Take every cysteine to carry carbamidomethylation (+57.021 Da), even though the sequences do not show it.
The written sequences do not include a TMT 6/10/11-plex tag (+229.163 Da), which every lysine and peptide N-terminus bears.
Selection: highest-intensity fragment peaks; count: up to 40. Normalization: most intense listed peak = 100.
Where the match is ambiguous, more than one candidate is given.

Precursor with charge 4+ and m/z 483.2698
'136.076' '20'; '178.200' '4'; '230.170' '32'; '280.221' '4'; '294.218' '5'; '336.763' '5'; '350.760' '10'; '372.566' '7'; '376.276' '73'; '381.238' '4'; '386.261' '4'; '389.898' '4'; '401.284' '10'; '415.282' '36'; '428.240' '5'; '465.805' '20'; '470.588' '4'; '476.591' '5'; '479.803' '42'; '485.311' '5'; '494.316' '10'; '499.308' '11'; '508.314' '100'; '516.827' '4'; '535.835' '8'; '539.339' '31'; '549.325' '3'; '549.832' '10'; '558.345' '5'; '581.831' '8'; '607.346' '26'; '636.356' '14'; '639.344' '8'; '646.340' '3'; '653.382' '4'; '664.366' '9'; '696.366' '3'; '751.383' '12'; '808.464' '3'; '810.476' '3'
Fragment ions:
y1 376.276
y2 539.339
y3 653.382
b1^2+ 294.218
b2^2+ 350.760
b3^2+ 415.282
b4^2+ 479.803
b5^2+ 508.314
b6^2+ 581.831
b7^2+ 639.344
b8^2+ 696.366
y3-NH3 636.356
y4-NH3 751.383
b5-H2O^2+ 499.308
Imm-Y 136.076
whole tag 230.170
Interpretation: KLEEGM(ox)DNYK (secure, 99%)
Elemental formula: C76[13C]12H143N16[15N]3O26S
Calculated monoisotopic mass: 1929.0486 Da
Mass error: +0.8 ppm
Cleavages seen: 9 of 9
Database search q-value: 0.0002
Organism: Mus musculus
Precursor neutral mass: 1929.050 Da
Order taken from the database: none

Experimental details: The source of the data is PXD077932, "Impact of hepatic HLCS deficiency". Taxonomy: Mus musculus. Recorded for this sample: run type: fraction series; material: liver; genotype: Hlcs floxed; time: 24 h fasted; tmt mix: eGFP-injected control and iCre-injected Hlcs liver knockout; fraction: 4. For digestion, trypsin was used. Instrument: Orbitrap Fusion Lumos; fragmentation: HCD.